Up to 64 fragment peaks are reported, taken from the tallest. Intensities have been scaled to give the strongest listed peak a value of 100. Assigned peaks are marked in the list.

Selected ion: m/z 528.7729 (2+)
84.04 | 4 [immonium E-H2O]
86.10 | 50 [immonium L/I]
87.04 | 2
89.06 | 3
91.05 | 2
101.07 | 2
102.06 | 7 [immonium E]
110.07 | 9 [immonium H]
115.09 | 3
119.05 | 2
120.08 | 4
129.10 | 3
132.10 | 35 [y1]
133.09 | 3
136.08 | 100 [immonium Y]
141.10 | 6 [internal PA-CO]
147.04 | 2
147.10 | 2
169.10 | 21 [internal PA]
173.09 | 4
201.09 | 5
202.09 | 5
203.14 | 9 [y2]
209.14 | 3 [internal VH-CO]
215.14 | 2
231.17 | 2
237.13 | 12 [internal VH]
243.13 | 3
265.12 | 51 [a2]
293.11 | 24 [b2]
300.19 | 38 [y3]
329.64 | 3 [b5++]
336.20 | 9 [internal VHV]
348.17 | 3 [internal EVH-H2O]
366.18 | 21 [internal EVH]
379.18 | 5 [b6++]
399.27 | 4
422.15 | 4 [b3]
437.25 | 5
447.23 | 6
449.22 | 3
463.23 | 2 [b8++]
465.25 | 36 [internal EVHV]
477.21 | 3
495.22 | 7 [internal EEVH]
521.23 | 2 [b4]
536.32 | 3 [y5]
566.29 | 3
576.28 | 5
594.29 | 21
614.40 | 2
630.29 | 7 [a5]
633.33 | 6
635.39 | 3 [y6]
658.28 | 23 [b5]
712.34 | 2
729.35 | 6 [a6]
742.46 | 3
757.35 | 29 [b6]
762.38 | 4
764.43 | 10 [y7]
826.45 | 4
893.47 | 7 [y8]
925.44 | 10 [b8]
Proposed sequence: YEEVHVPAL
Estimated probability: 0.99
PTMs: none
Chemical formula: C49H73N11O15
Monoisotopic mass: 1055.5288 Da
Error: +2.4 ppm
Intensity explained: 82%
Bond coverage: 8 of 8
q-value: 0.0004
Precursor neutral mass: 1055.531 Da
Order taken from the database: none

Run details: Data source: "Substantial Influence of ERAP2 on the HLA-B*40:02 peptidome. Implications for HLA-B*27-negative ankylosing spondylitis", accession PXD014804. Biological source: Homo sapiens. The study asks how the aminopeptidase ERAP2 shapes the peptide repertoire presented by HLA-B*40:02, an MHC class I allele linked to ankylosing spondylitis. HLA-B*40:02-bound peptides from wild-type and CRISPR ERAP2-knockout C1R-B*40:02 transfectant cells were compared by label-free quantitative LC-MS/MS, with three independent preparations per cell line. Conditions of this sample: strain: HMy2.C1R transfected with HLA-B*40:02; material: B lymphoblastoid cells; extract: HLA class I-bound peptides (W6/32 immunoaffinity, acid elution). Measurement was carried out with no protease digestion. Instrument: Q Exactive (fragmentation by HCD).